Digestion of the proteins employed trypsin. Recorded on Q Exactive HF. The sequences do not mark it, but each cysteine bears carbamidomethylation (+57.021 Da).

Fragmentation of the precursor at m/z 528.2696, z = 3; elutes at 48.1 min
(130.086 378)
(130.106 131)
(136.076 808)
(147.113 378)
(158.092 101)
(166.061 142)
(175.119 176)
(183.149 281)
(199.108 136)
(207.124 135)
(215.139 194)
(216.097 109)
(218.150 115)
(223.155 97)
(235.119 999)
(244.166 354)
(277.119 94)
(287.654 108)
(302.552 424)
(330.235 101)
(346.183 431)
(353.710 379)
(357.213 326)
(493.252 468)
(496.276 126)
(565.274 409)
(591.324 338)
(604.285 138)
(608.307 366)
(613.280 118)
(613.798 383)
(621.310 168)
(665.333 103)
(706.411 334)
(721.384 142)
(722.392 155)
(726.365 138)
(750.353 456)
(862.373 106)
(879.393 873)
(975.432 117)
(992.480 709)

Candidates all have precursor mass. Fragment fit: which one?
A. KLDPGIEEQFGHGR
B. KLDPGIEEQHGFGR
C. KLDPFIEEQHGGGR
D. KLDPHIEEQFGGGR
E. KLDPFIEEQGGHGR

The answer is KLDPHIEEQFGGGR, option D. Count the b and y ions that match: 4 for A, 4 for B, 5 for C, 11 for D and 4 for E.

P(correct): 0.99
Fragment assignments: 158.092 y1-NH3; 175.119 y1; 207.124 PH-CO internal; 235.119 PH internal; 287.654 b5-NH3++; 346.183 y4; 357.213 b3; 493.252 y5; 565.274 y10++; 591.324 b5; 604.285 y6-NH3; 613.798 y11++; 621.310 y6; 750.353 y7; 862.373 y8-NH3; 879.393 y8; 992.480 y9